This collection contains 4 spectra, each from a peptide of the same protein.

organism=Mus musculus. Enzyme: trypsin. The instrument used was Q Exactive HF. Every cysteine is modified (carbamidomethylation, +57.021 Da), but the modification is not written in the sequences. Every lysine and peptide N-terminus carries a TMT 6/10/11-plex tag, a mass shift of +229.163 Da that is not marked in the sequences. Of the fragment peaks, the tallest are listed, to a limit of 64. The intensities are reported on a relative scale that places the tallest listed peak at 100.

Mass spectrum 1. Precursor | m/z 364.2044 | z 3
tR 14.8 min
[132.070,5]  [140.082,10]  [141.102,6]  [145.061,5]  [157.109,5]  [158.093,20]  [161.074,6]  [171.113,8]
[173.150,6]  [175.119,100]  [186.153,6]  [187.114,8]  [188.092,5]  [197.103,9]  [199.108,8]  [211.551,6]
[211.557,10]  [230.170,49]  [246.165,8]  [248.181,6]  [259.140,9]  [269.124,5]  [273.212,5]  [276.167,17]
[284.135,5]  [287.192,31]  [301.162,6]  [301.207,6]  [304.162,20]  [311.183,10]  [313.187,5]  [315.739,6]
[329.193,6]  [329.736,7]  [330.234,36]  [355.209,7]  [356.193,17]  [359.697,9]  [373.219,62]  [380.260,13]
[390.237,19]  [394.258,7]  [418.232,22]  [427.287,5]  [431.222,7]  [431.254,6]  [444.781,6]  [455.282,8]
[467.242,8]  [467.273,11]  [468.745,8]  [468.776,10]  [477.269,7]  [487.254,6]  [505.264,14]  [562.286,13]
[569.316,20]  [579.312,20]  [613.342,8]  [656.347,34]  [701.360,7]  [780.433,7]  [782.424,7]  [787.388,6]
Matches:
1. GMSGRPTR - confident
Interpreted peaks:
145.06	int. SG
157.11	y1-H2O
158.09	y1-NH3
171.11	int. PT-CO
175.12	y1
187.11	y3^2
199.11	int. PT
230.17	tag ion
259.14	y2-NH3
276.17	y2
287.19	b1
301.16	int. SGR
311.18	int. GRP
355.21	y3-H2O
356.19	y3-NH3
359.70	b5^2
373.22	y3
390.24	a2
418.23	b2
477.27	a3
487.25	b3-H2O
505.26	b3
562.29	b4
569.32	y5-NH3
656.35	y6-NH3
701.36	b5-NH3
787.39	y7-NH3

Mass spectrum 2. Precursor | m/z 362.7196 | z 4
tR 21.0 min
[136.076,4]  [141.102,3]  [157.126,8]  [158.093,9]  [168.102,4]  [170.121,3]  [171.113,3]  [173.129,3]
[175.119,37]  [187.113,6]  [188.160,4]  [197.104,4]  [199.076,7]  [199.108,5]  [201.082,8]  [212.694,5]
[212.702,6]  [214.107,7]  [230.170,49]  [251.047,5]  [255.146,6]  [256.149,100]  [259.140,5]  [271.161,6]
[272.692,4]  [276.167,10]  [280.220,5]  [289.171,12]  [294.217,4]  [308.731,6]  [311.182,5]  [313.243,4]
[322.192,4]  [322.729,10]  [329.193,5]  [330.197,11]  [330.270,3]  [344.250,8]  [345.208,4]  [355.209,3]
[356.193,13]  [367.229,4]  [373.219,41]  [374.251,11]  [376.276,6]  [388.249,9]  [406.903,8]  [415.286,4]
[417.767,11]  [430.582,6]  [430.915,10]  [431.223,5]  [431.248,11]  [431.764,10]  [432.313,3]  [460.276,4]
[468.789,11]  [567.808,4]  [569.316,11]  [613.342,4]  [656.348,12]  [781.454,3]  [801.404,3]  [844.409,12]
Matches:
1. KGMSGRPTR - confident
Interpreted peaks:
158.09	y1-NH3
175.12	y1
187.11	y3^2
230.17	tag ion
259.14	y2-NH3
276.17	y2
294.22	b1^2
311.18	int. GRP
322.73	b2^2
355.21	y3-H2O
356.19	y3-NH3
373.22	y3
388.25	b3^2
431.22	y8^2
431.76	b4^2
460.28	b5^2
569.32	y5-NH3
656.35	y6-NH3
844.41	y8-NH3

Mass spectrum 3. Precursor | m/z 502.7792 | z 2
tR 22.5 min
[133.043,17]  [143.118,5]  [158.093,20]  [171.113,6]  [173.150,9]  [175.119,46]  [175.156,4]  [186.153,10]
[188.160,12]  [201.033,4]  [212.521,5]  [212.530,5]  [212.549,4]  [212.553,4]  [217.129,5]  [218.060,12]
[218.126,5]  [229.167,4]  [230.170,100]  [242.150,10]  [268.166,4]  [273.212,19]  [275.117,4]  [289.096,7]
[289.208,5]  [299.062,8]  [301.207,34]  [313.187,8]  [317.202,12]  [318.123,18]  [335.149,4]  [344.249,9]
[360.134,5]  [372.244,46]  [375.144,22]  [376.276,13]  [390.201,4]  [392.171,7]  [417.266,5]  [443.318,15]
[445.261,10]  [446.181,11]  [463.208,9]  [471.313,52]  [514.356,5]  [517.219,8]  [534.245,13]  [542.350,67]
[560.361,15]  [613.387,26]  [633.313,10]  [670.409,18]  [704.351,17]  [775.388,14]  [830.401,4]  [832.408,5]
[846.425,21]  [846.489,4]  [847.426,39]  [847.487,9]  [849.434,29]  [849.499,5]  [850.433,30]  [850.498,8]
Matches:
1. AAVAAGCR - confident
Interpreted peaks:
133.04	imm C(cam)
143.12	int. AV-CO
158.09	y1-NH3
171.11	int. AV
175.12	y1
218.06	int. GC
230.17	tag ion
242.15	int. AVA
273.21	a1
289.10	int. AGC
301.21	b1
313.19	int. AVAA
318.12	y2-NH3
335.15	y2
344.25	a2
360.13	int. AAGC
372.24	b2
375.14	y3-NH3
392.17	y3
443.32	a3
446.18	y4-NH3
463.21	y4
471.31	b3
514.36	a4
517.22	y5-NH3
534.25	y5
542.35	b4
613.39	b5
633.31	y6
670.41	b6
704.35	y7

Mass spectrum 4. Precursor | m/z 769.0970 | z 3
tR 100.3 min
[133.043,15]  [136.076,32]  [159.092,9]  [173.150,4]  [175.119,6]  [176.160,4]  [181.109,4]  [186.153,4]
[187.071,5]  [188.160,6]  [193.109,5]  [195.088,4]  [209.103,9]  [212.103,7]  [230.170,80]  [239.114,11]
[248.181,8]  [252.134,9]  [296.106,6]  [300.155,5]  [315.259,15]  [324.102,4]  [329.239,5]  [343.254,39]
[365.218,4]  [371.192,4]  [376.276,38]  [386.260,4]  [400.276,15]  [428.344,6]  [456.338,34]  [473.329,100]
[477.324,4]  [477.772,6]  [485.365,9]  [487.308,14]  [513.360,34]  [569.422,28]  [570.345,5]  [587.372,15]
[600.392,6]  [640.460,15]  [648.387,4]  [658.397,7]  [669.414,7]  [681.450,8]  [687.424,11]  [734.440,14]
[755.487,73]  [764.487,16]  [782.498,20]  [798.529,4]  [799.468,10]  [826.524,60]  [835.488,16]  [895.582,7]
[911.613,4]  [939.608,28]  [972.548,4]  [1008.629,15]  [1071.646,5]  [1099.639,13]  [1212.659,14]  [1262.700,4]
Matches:
1. LILADALCYAHTFNPK - confident
Interpreted peaks:
133.04	imm C(cam)
136.08	imm Y
181.11	int. AH-CO
187.07	int. AD
209.10	int. AH
212.10	int. NP
230.17	tag ion
239.11	int. HT
296.11	int. CY-CO
300.16	int. LAD
315.26	a1
324.10	int. CY
343.25	b1
371.19	int. LADA
376.28	y1
428.34	a2
456.34	b2
473.33	y2
477.77	y6-H2O^2
569.42	b3
570.35	y3-NH3
587.37	y3
640.46	b4
734.44	y4
755.49	b5
798.53	a6
826.52	b6
835.49	y5
911.61	a7
939.61	b7
972.55	y6
1071.65	a8
1099.64	b8
1262.70	b9

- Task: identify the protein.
  Cytosol aminopeptidase (Lap3, Q9CPY7).

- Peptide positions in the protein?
  AAVAAGCR (123-130), LILADALCYAHTFNPK (369-384), KGMSGRPTR (497-505), GMSGRPTR (498-505).

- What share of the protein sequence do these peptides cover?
  Coverage by residue: 33 of 519 (6%).